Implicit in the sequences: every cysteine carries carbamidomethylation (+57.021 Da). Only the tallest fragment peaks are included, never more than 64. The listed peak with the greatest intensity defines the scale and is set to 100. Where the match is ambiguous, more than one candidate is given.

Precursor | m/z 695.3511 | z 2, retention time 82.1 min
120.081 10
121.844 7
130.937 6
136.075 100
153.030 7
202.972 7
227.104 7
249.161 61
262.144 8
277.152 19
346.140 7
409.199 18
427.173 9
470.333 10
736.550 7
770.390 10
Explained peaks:
imm(F) 120.081
imm(Y) 136.075
a2 249.161
y2 262.144
b2 277.152
Best candidate: YLEVDTFLFDK
ID confidence: 60%

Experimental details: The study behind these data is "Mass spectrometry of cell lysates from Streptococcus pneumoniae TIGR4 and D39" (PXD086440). The study's record names Streptococcus pneumoniae TIGR4 and Streptococcus pneumoniae D39. Recorded for this sample: strain: TIGR4; genotype: wild type; material: cell lysate; extract: size-exclusion fractions 4-5, >10 kDa, SDS-PAGE band. enzyme=trypsin. Acquired on Q Exactive HF.